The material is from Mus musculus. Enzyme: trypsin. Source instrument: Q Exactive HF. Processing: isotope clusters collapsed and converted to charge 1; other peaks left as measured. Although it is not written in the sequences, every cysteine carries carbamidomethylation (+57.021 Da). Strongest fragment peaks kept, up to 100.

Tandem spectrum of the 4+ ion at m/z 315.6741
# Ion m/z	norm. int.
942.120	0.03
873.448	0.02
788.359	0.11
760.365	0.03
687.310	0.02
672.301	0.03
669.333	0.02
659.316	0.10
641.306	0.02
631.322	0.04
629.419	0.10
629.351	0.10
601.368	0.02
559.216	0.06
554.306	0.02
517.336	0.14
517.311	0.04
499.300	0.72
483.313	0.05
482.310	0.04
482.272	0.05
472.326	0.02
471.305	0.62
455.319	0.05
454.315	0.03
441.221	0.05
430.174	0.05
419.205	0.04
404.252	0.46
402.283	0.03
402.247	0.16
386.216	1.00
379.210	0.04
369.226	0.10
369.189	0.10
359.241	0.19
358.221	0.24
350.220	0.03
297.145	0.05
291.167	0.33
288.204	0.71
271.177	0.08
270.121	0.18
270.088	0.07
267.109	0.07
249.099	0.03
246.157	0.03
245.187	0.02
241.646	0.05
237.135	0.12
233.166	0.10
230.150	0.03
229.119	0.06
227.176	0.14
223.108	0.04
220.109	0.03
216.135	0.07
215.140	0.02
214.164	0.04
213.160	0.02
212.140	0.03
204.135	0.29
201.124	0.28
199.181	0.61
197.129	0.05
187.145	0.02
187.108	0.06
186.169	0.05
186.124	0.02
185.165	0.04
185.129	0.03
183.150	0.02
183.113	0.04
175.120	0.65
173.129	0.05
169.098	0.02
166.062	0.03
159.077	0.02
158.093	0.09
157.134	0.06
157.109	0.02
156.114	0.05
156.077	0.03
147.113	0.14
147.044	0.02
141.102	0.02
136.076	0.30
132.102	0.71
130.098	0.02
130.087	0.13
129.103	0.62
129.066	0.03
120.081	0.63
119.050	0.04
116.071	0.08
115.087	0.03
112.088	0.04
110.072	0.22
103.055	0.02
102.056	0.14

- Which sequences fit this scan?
  - TKYEHELALR (99%)

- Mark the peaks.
  Imm-E at 102.06 | Imm-H at 110.07 | Imm-R-NH3 at 112.09 | Imm-Y at 136.08 | y1-H2O at 157.11 | y1-NH3 at 158.09 | y1 at 175.12 | b2-H2O at 212.14 | b2 at 230.15 | y2-NH3 at 271.18 | y2 at 288.20 | y3 at 359.24 | y4-H2O at 454.32 | y4 at 472.33 | y5 at 601.37 | a5 at 631.32 | b5-H2O at 641.31 | b5 at 659.32 | a6 at 760.37 | b6 at 788.36